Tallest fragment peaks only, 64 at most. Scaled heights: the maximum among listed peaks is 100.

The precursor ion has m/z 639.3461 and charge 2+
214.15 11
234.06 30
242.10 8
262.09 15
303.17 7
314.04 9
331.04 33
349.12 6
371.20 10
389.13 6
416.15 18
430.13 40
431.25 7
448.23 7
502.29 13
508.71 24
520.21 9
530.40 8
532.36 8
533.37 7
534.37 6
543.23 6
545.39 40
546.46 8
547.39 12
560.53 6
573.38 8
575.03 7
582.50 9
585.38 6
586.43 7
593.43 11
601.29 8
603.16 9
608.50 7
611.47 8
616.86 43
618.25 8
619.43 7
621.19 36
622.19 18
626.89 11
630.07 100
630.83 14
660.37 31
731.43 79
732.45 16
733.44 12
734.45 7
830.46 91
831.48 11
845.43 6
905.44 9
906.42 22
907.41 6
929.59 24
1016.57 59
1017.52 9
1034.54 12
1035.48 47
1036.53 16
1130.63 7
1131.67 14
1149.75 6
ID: [+57.0215]-GFSVVADEIRK - favoured
Neutral mass: 1276.678 Da
Interpreted peaks: y2 at 303.17; y4 at 545.39; y5 at 660.37; y6 at 731.43; y7 at 830.46; y8 at 929.59; y9 at 1016.57; y10 2+ at 582.50; b2 at 262.09; b3 at 349.12; b4 at 448.23; b5 at 547.39; b6 at 618.25; b10 at 1131.67; y10-H2O 2+ at 573.38; b8-NH3 at 845.43; a2 at 234.06; y5 2+ or b3-H2O at 331.04; prec-H2O 2+ at 630.07; y4 M+1 at 546.46; y6 M+1 at 732.45; y7 M+1 at 831.48; y9 M+1 at 1017.52

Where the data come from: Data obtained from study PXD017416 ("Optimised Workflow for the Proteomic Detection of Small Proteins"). The sample was obtained from Bacillus subtilis subsp. subtilis str. 168. Recorded for this sample: strain: 168 trp+; material: cells; extract: trypsin digest; method: LTQ Orbitrap Elite, CID. Cleaved with trypsin. How were the ions fragmented? By CID. Fragment tolerance: 0.5 m/z.